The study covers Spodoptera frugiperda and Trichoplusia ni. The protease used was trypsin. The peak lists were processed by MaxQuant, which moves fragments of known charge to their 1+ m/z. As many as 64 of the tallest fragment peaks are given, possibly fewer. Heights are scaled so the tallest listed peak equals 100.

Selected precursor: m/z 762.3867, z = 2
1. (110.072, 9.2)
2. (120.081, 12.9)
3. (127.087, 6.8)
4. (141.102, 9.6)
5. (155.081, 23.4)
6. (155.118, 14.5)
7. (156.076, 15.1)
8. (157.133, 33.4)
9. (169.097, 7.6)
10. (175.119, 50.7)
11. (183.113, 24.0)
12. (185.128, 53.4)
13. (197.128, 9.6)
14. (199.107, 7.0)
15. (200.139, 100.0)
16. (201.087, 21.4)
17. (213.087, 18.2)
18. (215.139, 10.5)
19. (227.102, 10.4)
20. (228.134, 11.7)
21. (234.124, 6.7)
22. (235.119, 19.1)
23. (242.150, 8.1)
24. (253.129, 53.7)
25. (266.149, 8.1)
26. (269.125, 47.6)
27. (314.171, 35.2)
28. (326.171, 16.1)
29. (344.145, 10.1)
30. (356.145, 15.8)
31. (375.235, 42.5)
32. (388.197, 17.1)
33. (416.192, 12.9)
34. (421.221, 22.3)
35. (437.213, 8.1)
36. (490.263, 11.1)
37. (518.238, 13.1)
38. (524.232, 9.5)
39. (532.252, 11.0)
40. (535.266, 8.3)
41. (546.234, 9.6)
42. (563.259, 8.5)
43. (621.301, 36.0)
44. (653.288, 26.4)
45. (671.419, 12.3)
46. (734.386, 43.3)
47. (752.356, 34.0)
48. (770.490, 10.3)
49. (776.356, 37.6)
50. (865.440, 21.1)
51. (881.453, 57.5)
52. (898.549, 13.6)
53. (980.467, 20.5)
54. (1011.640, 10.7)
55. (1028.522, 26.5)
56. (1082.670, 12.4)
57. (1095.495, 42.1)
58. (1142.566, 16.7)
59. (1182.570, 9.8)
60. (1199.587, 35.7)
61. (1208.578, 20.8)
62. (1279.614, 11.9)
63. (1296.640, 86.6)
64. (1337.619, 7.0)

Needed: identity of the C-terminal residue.
Arginine, R.

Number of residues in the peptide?
Residue count: 13.

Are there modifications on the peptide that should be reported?
No.

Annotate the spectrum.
{"y1 +R": 175.119, "y3 +SL": 375.235, "y4 +D": 490.263, "y5 +M": 621.301, "y6 +I": 734.386, "y7 +F": 881.453, "y8 +F": 1028.522, "y9 +N": 1142.566, "y10 +G": 1199.587, "y11 +P": 1296.640, "b2 +NL": 228.134, "y10-17": 1182.570, "y11-17": 1279.614, "a2": 200.139, "internal-PGN": 269.125, "internal-PGNF": 416.192, "internal-PGNFF": 563.259, "imm. F": 120.081}

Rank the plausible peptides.
NLPGNFFIMDSLR
Match probability: 99%

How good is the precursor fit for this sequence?
Error in ppm: -0.9 (calculated m/z 762.3874).

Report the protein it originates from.
Ras suppressor protein 1 (LOC118268561, A0A2H1VVK9, Spodoptera frugiperda), residues 139 to 151.